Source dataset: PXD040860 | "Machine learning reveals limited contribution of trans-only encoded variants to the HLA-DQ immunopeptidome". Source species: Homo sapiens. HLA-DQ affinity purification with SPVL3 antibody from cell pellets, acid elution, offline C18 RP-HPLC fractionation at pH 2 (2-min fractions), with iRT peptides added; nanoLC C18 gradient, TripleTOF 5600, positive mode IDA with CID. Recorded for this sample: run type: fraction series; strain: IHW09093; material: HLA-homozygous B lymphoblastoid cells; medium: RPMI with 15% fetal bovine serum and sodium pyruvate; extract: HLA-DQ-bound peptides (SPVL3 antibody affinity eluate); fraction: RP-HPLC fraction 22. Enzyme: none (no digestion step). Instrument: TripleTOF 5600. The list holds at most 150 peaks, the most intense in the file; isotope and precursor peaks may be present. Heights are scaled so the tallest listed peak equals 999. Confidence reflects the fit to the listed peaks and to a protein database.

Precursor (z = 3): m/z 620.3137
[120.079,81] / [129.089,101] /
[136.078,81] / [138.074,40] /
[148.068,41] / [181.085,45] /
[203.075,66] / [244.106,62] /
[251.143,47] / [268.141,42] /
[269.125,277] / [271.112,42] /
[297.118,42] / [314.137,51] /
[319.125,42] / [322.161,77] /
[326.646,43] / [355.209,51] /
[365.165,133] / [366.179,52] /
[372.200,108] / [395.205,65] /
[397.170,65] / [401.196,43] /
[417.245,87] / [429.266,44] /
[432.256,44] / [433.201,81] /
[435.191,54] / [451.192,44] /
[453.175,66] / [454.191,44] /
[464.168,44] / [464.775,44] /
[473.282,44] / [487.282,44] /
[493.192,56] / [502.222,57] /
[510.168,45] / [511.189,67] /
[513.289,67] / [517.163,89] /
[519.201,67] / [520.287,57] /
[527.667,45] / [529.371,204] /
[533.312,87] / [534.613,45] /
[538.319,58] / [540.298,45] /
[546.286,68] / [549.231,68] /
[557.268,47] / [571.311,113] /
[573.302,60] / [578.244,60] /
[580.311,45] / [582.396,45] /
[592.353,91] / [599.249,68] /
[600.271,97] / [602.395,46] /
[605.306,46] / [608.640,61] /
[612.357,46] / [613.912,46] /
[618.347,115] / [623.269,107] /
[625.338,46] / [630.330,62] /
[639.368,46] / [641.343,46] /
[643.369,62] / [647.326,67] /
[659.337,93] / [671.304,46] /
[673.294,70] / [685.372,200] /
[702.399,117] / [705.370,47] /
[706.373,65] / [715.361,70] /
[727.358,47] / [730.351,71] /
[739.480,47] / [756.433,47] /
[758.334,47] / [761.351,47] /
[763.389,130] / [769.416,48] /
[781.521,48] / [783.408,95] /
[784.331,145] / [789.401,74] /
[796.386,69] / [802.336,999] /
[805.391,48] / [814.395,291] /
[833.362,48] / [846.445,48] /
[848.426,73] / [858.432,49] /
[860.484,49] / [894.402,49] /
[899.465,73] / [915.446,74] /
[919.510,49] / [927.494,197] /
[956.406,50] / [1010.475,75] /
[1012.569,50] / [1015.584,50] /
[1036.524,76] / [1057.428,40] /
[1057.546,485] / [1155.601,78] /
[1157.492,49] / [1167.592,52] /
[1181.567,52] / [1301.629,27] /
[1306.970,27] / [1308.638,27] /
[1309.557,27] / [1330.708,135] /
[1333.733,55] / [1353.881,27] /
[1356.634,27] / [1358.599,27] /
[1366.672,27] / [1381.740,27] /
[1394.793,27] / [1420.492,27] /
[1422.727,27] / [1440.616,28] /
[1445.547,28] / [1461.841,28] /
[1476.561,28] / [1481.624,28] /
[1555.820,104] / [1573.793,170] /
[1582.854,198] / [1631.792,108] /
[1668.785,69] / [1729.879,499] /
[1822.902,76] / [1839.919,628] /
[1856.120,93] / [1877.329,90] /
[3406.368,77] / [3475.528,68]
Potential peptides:
#1 ERNEASDLLERLREE | 0.99
Mods: none; Formula: C75H127N25O30; Mass error: +0.6 ppm; Taxon: Homo sapiens; Stretches of unproven order: S6-D7, L9-E10
Peak labels: 268.141 is b2-H2O; 269.125 is b2-NH3; 372.200 is a3; 433.201 is y3; 520.287 is y8-H2O^2; 546.286 is y4; 600.271 is b5; 630.330 is y10^2; 685.372 is y5-NH3; 702.399 is y5; 705.370 is b12-NH3^2; 730.351 is y12^2; 783.408 is b13-NH3^2; 784.331 is b7-H2O; 802.336 is b7; 814.395 is y6-NH3; 915.446 is b8; 927.494 is y7-NH3; 1010.475 is b9-H2O; 1155.601 is y9-NH3; 1330.708 is y11; 1555.820 is y13-H2O; 1573.793 is y13; 1582.854 is b13; 1729.879 is y14